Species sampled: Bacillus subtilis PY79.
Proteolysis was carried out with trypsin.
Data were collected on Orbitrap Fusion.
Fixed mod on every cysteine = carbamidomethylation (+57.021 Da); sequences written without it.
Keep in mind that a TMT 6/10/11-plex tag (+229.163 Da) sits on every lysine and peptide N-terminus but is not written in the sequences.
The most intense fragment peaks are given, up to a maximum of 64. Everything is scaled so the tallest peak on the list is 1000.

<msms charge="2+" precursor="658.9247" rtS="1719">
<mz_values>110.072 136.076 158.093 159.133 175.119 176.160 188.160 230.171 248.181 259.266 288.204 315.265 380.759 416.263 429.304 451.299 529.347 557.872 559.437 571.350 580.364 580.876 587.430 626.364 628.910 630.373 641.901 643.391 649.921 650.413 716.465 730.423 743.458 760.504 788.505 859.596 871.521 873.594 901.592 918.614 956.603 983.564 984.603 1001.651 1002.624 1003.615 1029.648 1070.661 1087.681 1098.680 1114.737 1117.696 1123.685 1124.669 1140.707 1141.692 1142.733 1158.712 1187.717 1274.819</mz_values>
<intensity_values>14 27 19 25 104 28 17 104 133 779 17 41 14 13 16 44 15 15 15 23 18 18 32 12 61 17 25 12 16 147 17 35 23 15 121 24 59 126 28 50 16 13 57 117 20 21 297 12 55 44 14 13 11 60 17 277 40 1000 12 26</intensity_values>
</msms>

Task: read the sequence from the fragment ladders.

A neutral mass of 1315.835 Da follows from the precursor at m/z 658.9247 with charge 2+.

y series (read from the C-terminus; start 19.018, water plus a proton):
y1 175.119: +156.101 = R
y2 288.204: +113.085 = L/I
y3 416.263: +128.059 = Q
y4 529.347: +113.084 = L/I
y5 643.391: +114.044 = N
y6 730.423: +87.032 = S
Step from the last y ion to MH+: 586.42 = K(+229.16) with the terminal +229.16

b series | from N-terminus | start H+ (1.007):
b1 587.430: +586.423 = K(+229.16) with the terminal +229.16
b3 788.505: +201.075 = a mass that would fit N + S
b4 901.592: +113.087 = L/I
b5 1029.648: +128.056 = Q
b6 1142.733: +113.085 = L/I
Step from the last b ion to MH+ less water: 156.10 = R

Match = KSNLQLR, mass (calc.) = 1315.834 Da. Caveat: nothing in these steps tells L from I.

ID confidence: 99%
Identified fragments:
175.119,y1
288.204,y2
416.263,y3
529.347,y4
643.391,y5
730.423,y6
587.430,b1
788.505,b3
901.592,b4
451.299,b4²⁺
1029.648,b5
1142.733,b6
158.093,y1-NH3
626.364,y5-NH3
559.437,a1
760.504,a3
873.594,a4
1001.651,a5
1114.737,a6
649.921,parent-H2O²⁺
650.413,parent-NH3²⁺
230.171,whole tag